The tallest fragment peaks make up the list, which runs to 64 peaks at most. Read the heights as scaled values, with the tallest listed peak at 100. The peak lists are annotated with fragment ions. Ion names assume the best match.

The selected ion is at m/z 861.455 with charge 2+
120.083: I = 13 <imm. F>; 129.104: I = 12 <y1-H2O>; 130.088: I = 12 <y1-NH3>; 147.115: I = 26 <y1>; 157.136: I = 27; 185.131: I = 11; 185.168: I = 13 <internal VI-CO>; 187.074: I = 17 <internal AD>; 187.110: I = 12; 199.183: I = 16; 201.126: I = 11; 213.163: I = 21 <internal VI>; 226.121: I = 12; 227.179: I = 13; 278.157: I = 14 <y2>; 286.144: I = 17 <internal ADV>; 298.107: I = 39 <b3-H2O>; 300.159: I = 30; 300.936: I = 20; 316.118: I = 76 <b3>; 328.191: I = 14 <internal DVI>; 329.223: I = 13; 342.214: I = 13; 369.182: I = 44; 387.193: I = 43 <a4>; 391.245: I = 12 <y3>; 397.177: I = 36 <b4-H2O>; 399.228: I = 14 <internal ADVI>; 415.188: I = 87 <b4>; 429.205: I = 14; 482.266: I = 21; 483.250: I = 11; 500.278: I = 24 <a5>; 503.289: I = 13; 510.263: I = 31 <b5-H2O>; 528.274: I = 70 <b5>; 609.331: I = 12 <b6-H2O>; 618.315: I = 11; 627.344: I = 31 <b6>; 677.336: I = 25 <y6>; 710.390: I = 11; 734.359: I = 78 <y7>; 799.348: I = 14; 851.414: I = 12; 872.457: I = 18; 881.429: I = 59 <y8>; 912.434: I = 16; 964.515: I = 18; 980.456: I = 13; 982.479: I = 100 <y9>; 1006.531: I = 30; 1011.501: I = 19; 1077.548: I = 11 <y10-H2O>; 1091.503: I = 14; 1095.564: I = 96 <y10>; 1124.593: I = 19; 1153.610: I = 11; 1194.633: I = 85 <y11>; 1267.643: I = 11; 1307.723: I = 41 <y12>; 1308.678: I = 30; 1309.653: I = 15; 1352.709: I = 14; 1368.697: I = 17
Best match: EADVIVLTFGGNDLMK (very high, 99%)
Chemical formula: C76H124N18O25S; Matched intensity: 66%; Bonds covered: 11 of 15; Protein match: Lipase (CKN69_10280, A0A7Z8G3K0); Protein positions: 121-136; Organism: Carnobacterium divergens; Order not shown by the fragments: E1-D3, G11-D13

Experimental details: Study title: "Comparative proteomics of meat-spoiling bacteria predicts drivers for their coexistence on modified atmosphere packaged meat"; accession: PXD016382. Experimental condition: material: bacterial cells; medium: meat simulation medium; time: exponential growth phase. Cleaved with trypsin. Acquisition: HCD on Q Exactive HF-X.